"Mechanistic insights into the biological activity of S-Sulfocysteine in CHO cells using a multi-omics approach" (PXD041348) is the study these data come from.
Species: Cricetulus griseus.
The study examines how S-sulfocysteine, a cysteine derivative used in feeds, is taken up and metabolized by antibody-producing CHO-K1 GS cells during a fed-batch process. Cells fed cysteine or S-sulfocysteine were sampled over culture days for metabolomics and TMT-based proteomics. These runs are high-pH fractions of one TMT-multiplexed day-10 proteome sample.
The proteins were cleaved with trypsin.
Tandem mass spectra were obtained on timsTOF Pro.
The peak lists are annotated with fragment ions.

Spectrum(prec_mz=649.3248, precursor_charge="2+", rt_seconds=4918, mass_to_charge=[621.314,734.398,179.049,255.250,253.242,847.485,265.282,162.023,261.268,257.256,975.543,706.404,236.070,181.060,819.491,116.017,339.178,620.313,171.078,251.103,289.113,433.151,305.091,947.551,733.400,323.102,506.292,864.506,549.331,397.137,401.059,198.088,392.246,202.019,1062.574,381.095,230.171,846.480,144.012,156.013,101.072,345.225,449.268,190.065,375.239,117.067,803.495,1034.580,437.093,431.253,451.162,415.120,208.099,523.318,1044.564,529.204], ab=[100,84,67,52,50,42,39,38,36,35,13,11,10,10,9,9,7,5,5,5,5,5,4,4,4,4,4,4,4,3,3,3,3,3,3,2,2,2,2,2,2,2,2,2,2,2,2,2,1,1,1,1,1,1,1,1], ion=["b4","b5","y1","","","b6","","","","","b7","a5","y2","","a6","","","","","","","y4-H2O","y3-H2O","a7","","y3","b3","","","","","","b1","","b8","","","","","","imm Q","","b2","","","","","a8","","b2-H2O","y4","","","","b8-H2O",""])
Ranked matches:
1. [TMTpro]-SGGDILQSGC[Carbamidomethyl] [99%]
Modified residues: a TMTpro tag on the N-terminus and carbamidomethylation on C10 | Elemental formula: C46[13C]7H89N13[15N]2O20S | Theoretical neutral mass: 1296.6305 Da | Precursor mass error: +3.5 ppm | Explained intensity: 52% | Observed mass: 1296.635 Da | Order not shown by the fragments: none